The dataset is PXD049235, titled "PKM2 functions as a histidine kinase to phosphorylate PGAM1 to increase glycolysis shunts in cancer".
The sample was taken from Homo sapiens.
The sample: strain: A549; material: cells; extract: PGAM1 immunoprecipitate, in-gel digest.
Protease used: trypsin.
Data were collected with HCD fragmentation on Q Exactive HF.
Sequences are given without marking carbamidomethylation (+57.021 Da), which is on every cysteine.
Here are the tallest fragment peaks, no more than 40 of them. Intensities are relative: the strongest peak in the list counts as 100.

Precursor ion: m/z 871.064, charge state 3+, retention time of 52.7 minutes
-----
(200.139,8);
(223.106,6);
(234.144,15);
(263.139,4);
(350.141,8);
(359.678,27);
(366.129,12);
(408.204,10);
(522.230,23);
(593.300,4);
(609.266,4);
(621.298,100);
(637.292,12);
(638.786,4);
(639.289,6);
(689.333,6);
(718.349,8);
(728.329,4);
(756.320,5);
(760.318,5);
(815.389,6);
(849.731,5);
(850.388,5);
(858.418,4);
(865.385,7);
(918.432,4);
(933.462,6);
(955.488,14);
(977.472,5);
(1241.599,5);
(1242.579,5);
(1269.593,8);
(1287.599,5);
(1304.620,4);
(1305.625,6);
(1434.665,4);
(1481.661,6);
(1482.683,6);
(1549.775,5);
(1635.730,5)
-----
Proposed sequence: RSYDVPPPPM(+15.99)EPDHPFYSNISK and a sodium ion in place of a proton (+21.982 Da), position not fixed by the fragments, 35%
Annotated peaks:
234.144 y(2)
359.678 b(6)^2+
366.129 internal SYD
408.204 b(7)^2+
522.230 b(4)
593.300 a(5)
609.266 internal PFYSN
621.298 b(5)
718.349 b(6)
728.329 y(12)^2+
760.318 b(13)^2+
849.731 p-CH4SO^3+
865.385 p-NH3^3+
955.488 y(8)
1287.599 y(11)-NH3
1304.620 y(11)
1305.625 y(11) isotope
1635.730 y(14)-CH4SO